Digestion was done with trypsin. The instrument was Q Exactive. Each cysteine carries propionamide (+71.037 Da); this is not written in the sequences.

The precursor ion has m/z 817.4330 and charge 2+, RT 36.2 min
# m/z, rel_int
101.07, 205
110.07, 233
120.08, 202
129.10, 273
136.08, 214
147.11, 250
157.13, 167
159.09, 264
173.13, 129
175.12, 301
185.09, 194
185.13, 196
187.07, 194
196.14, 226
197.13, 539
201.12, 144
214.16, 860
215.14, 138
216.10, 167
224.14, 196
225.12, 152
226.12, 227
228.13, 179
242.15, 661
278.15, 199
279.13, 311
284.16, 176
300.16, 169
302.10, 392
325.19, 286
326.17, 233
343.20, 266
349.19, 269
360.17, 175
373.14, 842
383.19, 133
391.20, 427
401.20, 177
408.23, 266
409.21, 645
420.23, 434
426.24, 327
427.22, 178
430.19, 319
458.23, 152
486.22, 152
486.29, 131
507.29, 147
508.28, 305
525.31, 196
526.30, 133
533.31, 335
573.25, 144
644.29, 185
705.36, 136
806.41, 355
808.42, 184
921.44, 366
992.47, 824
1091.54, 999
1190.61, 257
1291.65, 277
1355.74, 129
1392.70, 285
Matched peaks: 147.11 is y1; 278.15 is y2; 349.19 is y3; 420.23 is y4; 533.31 is y5; 705.36 is y7; 806.41 is y8; 921.44 is y9; 992.47 is y10; 1091.54 is y11; 1190.61 is y12; 1291.65 is y13; 1392.70 is y14; 242.15 is b2; 343.20 is b3; 129.10 is y1-H2O; 224.14 is b2-H2O; 225.12 is b2-NH3; 325.19 is b3-H2O; 326.17 is b3-NH3; 426.24 is b4-H2O; 427.22 is b4-NH3; 525.31 is b5-H2O; 101.07 is a1; 214.16 is a2; 808.42 is parent-H2O++; 157.13 is int IA-CO; 173.13 is int TV-CO; 185.13 is int IA; 187.07 is int AD; 197.13 is int LT-H2O; 201.12 is int TV; 215.14 is int LT; 300.16 is int DIA
Call: QLTTVVADTGDIAAMK
Certainty: possible, 60%
Competing matches: QITTVVADTGDIAAMK [unlikely, 30%]